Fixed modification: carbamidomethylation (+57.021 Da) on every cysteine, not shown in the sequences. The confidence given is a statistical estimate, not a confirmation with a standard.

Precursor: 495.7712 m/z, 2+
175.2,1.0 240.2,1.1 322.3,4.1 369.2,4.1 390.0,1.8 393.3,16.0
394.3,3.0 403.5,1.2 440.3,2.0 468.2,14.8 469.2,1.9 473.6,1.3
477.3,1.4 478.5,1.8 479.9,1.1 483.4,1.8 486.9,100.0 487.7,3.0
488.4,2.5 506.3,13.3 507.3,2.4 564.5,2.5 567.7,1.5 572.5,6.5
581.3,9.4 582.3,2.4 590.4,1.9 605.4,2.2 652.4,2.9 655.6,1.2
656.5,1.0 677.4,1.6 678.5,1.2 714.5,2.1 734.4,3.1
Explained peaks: 175.2 (y1 +R) | 322.3 (y2 +F) | 393.3 (y3 +A) | 506.3 (y4 +I) | 605.4 (y5 +V) | 734.4 (y6 +E) | 369.2 (b3-NH3) | 468.2 (b4-NH3) | 581.3 (b5-NH3) | 652.4 (b6-NH3) | 486.9 (prec-H2O²⁺) | 394.3 (y3 M+1) | 469.2 (b4-NH3 M+1) | 507.3 (y4 M+1) | 582.3 (b5-NH3 M+1)
Best candidate: QQEVIAFR (firm, 99%)
Modified residues: none
Elemental formula: C44H71N13O13
Theoretical neutral mass: 989.5294 Da
Precursor mass error: -1.6 ppm
Matched intensity: 82%
Bond coverage: 6 of 7
Measured neutral mass: 989.528 Da
Stretches of unproven order: none

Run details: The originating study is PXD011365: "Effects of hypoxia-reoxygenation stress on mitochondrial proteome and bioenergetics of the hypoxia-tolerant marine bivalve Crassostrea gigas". The sample comes from Magallana gigas. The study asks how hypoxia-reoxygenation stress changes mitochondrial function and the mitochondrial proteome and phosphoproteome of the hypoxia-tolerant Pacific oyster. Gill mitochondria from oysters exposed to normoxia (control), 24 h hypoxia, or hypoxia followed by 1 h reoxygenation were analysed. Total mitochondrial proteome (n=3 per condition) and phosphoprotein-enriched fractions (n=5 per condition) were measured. Sample conditions: material: gill mitochondria; extract: phosphoprotein-enriched mitochondrial proteins. Protein digestion was performed with trypsin. MS2 resolution: low (0.5 m/z tolerance).